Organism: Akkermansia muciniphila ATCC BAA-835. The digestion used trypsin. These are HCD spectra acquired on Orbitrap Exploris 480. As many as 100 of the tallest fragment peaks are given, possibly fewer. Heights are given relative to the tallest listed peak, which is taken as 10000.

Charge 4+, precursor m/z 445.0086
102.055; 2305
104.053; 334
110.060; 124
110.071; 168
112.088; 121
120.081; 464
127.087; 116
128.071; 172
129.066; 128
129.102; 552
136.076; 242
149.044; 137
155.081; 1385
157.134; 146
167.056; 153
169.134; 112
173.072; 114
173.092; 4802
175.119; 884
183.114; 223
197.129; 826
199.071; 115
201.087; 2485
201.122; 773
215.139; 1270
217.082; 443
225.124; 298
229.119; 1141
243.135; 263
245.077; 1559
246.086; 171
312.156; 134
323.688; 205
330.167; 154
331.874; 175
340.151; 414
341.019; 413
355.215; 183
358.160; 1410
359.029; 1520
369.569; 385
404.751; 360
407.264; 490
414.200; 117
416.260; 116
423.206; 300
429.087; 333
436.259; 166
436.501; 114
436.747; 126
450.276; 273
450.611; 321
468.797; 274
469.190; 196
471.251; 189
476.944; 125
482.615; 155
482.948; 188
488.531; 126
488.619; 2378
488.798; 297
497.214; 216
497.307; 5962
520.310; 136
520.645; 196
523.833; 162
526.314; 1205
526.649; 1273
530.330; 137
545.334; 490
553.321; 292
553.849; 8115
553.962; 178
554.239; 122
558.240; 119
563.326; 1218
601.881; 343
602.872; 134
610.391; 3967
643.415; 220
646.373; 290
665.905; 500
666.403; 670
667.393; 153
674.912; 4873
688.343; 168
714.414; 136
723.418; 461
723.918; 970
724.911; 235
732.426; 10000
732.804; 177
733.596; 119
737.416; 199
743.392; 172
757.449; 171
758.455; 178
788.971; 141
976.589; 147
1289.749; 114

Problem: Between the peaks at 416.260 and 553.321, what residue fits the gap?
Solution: Difference 137.061, in line with histidine (H) (residue mass 137.059).

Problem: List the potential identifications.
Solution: AEIDEILGKVRHLQR (confidence 99%)

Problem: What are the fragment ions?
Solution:
732.426	y12^2
553.849	y9^2
497.307	y8^2
674.912	y11^2
173.092	a2
610.391	y10^2
201.087	b2
488.619	y12^3
102.055	imm E
245.077	internal DE
358.160	internal EID
526.649	y13^3 13C
215.139	internal EI-CO
526.314	y13^3
229.119	internal ID
723.918	y12-NH3^2
175.119	y1
201.122	internal ID-CO
666.403	y11-NH3^2
665.905	y11-H2O^2
545.334	y9-NH3^2
407.264	y10^3
723.418	y12-H2O^2
217.082	internal DE-CO
340.151	internal EID-H2O
369.569	y9^3
404.751	y6^2
601.881	y10-NH3^2
450.611	y11^3 13C
225.124	internal EI-H2O
488.798	y8-NH3^2
553.321	y4
468.797	y7^2
450.276	y11^3
243.135	internal EI
355.215	y5^2
331.874	y8^3
110.071	imm H
976.589	y8-NH3
788.971	y13^2
112.088	imm R-NH3
558.240	b5
416.260	y3

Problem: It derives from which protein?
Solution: Argininosuccinate lyase (argH, B2UQD9), residues 123 to 137.

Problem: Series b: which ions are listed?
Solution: b2 and b5.

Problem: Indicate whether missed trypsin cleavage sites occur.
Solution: Yes: after K9 and R11 (2 in all).